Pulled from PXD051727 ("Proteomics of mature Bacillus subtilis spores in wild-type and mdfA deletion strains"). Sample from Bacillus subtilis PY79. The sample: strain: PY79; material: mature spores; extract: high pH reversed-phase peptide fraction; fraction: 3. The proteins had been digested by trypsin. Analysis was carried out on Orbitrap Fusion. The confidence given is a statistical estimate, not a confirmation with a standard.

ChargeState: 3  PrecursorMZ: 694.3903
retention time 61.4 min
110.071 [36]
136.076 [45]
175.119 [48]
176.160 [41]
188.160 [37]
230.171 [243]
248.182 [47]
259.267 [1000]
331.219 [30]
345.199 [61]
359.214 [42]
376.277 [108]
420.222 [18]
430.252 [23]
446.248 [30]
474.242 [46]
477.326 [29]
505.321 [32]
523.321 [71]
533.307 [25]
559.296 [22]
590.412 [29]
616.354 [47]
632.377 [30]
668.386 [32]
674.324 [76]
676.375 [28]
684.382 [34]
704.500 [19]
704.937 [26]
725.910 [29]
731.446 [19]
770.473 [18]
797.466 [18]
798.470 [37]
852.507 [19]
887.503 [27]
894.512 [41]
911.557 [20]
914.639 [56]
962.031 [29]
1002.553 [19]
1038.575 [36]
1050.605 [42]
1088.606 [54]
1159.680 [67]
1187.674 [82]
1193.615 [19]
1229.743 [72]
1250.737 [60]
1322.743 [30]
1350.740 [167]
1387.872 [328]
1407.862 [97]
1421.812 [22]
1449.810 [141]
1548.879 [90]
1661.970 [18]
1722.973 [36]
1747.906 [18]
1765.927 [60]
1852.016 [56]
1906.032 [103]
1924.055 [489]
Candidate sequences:
- [+229.1629]-EAEDK[+229.1629]GVYVVISTGR	99%
Mods: a TMT 6/10/11-plex tag on the N-terminus and a TMT 6/10/11-plex tag on K5; Calculated monoisotopic mass: 2080.1570 Da; Error: -3.8 ppm; Intensity explained: 32%; Backbone bonds with an ion: 12 of 14; From protein: 5-amino-6-(5-phospho-D-ribitylamino)uracil phosphatase YcsE (ycsE, P42962); Organism: Bacillus subtilis; Measured neutral mass: 2080.149 Da; Stretches of unproven order: S12-G14
What each peak is:
110.071 [36] <unassigned>
136.076 [45] <imm. Y>
175.119 [48] <y1>
176.160 [41] <unassigned>
188.160 [37] <unassigned>
230.171 [243] <whole tag>
248.182 [47] <unassigned>
259.267 [1000] <unassigned>
331.219 [30] <a1>
345.199 [61] <unassigned>
359.214 [42] <b1>
376.277 [108] <unassigned>
420.222 [18] <y4>
430.252 [23] <b2>
446.248 [30] <unassigned>
474.242 [46] <unassigned>
477.326 [29] <unassigned>
505.321 [32] <unassigned>
523.321 [71] <unassigned>
533.307 [25] <y5>
559.296 [22] <b3>
590.412 [29] <unassigned>
616.354 [47] <unassigned>
632.377 [30] <y6>
668.386 [32] <unassigned>
674.324 [76] <b4>
676.375 [28] <unassigned>
684.382 [34] <unassigned>
704.500 [19] <unassigned>
704.937 [26] <unassigned>
725.910 [29] <unassigned>
731.446 [19] <y7>
770.473 [18] <unassigned>
797.466 [18] <unassigned>
798.470 [37] <unassigned>
852.507 [19] <unassigned>
887.503 [27] <unassigned>
894.512 [41] <y8>
911.557 [20] <unassigned>
914.639 [56] <unassigned>
962.031 [29] <unassigned>
1002.553 [19] <unassigned>
1038.575 [36] <unassigned>
1050.605 [42] <y10>
1088.606 [54] <b6>
1159.680 [67] <a7>
1187.674 [82] <b7>
1193.615 [19] <unassigned>
1229.743 [72] <unassigned>
1250.737 [60] <unassigned>
1322.743 [30] <a8>
1350.740 [167] <b8>
1387.872 [328] <unassigned>
1407.862 [97] <y11>
1421.812 [22] <a9>
1449.810 [141] <b9>
1548.879 [90] <b10>
1661.970 [18] <b11>
1722.973 [36] <y14>
1747.906 [18] <unassigned>
1765.927 [60] <unassigned>
1852.016 [56] <unassigned>
1906.032 [103] <unassigned>
1924.055 [489] <unassigned>